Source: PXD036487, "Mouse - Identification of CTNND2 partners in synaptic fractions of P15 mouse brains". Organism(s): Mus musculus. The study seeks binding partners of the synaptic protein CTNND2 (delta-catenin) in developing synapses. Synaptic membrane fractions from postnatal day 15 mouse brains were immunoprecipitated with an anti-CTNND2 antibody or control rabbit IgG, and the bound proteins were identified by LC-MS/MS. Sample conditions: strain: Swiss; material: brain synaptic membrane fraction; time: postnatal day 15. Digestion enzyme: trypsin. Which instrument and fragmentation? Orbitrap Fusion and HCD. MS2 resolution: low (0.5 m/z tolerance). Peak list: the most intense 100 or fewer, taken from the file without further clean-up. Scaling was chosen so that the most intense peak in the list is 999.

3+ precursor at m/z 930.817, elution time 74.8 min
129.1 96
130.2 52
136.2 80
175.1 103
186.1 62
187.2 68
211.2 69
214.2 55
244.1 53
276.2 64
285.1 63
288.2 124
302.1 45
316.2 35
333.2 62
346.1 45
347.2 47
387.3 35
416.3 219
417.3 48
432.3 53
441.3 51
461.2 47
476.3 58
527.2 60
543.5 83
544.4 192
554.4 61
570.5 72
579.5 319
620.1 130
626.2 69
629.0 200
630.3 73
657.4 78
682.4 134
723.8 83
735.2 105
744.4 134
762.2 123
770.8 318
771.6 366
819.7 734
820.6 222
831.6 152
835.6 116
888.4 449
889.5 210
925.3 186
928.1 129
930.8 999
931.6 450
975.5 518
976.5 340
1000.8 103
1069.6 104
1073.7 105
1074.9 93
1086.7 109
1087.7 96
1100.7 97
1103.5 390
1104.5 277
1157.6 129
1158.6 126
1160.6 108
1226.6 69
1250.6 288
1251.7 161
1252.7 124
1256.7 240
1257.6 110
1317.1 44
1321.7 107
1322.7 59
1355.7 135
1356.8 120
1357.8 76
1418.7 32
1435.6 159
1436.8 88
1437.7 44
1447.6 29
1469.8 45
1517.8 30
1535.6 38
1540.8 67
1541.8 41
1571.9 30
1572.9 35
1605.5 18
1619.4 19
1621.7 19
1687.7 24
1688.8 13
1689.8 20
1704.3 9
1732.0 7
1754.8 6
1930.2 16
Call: GLNRIQTQMDVVNAFQSGSSIQGALR
Conf.: 0.99
Chemical formula: C117H196N38O39S
Calculated monoisotopic mass: 2789.4243 Da
Matched intensity: 50%
Bonds covered: 18 of 25
Protein match: ATPase, Ca++ transporting, plasma membrane 1 (Atp2b1, A0A1W2P772)
Location: 178-203
Protein's organism: Mus musculus
Measured neutral mass: 2789.429 Da
Order taken from the database: G1-N3, T7-D10, Q22-A24
Interpreted peaks: y1 (175.1), b3 (285.1), y2 (288.2), y4 or y8(2+) (416.3), b4 (441.3), y5 (544.4), b5 (554.4), b10(2+) (579.5), b11(2+) (629.0), y6 (657.4), b6 (682.4), b13(2+) (735.2), y7 (744.4), b14(2+) (770.8), y8 (831.6), b15-H2O(2+) (835.6), y9 (888.4), y9 iso1 (889.5), y10 (975.5), y10 iso1 (976.5), y11 (1103.5), y11 iso1 (1104.5), b10 (1157.6), y12 (1250.6), y12 iso1 (1251.7), b11 (1256.7), b11 iso1 (1257.6), y13 (1321.7), y13 iso1 (1322.7), b12 (1355.7), b12 iso1 (1356.8), y14-NH3 (1418.7), y14 (1435.6), y14 iso1 (1436.8), b13 (1469.8), y15-NH3 (1517.8), b14 (1540.8), b14 iso1 (1541.8)